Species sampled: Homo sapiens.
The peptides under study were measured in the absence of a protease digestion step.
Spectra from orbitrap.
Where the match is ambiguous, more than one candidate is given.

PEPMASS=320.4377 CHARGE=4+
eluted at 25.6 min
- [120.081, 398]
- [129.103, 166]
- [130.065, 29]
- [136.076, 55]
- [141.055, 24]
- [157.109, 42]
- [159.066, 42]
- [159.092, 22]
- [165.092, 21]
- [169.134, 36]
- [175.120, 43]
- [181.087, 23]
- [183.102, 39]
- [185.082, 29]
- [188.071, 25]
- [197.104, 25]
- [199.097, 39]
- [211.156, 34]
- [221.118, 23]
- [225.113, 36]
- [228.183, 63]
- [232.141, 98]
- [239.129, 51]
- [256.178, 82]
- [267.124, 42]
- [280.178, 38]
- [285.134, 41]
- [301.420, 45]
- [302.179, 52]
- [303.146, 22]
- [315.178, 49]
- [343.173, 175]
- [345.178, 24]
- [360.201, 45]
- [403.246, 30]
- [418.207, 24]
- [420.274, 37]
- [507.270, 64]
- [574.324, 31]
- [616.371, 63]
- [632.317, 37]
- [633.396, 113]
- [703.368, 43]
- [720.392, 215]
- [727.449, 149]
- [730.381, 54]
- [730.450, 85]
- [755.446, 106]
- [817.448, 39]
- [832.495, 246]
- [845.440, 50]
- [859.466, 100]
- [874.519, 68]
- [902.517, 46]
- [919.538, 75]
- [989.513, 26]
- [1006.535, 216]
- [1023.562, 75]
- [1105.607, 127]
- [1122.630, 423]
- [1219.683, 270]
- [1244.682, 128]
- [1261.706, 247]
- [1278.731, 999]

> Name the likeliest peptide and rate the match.
RVFRGRFQGR
How sure: 0.99

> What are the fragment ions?
1278.73 = precursor, 1122.63 = y9, 120.08 = Imm-F, 1006.54 = y8-NH3, 720.39 = y6, 343.17 = y3-NH3, 1105.61 = y9-NH3, 755.45 = b6-NH3, 859.47 = y7-NH3, 232.14 = y2, 256.18 = b2, 919.54 = b7, 1023.56 = y8, 507.27 = y4, 228.18 = a2, 616.37 = b5, 902.52 = b7-NH3, 360.20 = y3, 703.37 = y6-NH3, 175.12 = y1, 157.11 = y1-H2O, 280.18 = b4 2+, 403.25 = b3

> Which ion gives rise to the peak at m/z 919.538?
The peak at m/z 919.538 belongs to b7, i.e. the first 7 residues (RVFRGRF), charge 1+.